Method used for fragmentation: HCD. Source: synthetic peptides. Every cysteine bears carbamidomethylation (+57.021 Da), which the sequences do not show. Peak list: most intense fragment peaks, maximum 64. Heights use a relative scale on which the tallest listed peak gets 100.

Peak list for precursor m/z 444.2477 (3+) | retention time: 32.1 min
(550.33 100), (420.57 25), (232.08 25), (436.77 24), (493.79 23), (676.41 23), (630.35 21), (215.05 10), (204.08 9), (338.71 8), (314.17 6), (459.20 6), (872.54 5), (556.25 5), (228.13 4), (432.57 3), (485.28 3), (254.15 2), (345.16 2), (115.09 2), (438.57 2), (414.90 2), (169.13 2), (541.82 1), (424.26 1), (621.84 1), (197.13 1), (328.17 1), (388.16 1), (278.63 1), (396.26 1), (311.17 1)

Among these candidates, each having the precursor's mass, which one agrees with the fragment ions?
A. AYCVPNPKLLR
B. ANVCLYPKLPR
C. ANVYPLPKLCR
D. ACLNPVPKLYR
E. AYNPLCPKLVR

Candidate D. b and y ions that find a matching peak: 1 for A, 1 for B, 1 for C, 11 for D and 1 for E.

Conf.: 0.99
Interpreted peaks: 169.13 int PV-28, 197.13 int PV, 204.08 a2, 228.13 int LN, 232.08 b2, 311.17 int NPV, 338.71 y5^2+, 345.16 b3, 388.16 int CLN, 420.57 y10^3+, 424.26 int LNPV, 436.77 y7^2+, 438.57 precursor-17^3+, 459.20 b4, 485.28 y8-17^2+, 493.79 y8^2+, 541.82 y9-17^2+, 550.33 y9^2+, 556.25 b5, 621.84 y10-17^2+, 630.35 y10^2+, 676.41 y5, 872.54 y7